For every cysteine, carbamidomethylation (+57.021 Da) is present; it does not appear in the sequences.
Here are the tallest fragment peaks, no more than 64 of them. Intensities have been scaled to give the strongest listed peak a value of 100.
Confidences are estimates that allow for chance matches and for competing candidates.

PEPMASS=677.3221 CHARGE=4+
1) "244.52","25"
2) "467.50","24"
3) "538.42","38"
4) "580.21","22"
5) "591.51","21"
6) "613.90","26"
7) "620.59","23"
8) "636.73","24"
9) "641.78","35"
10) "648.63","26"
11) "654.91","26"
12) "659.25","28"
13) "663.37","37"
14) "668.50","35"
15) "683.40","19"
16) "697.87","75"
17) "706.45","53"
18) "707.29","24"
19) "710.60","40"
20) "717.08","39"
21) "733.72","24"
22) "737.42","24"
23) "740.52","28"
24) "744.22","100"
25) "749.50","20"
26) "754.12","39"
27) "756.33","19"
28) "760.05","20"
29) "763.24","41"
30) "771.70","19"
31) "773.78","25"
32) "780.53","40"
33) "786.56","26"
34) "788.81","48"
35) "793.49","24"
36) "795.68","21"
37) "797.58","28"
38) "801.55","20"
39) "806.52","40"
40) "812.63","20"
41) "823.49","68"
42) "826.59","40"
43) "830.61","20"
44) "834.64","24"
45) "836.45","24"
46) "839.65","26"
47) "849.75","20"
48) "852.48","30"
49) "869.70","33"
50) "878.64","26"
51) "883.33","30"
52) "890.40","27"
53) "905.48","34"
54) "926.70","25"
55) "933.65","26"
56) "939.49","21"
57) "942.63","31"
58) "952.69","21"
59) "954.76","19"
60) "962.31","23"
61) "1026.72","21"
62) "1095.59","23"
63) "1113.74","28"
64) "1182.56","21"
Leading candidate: HGGMRDLHESGFSLSGSQIDDHVPK, probability 0.99
PTMs: none
Cleavages seen: 7 of 24
Protein's organism: Pogona vitticeps
Order taken from the database: H1-S13, G16-S17, D20-H22, V23-K25
Assignments:
  648.63 y12²⁺
  706.45 b13²⁺
  710.60 y6
  763.24 b14²⁺
  788.81 b22³⁺
  797.58 b15-H2O²⁺
  806.52 b15²⁺
  823.49 y7
  878.64 b17²⁺
  942.63 b18²⁺
  1095.59 y10
  1182.56 y11 or b22²⁺

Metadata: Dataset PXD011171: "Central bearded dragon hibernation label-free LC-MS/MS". The origin of the sample is Pogona vitticeps. Proteolysis: trypsin. The peptides were measured on Orbitrap Fusion Lumos. Expect fragment mass errors of up to 0.5 m/z.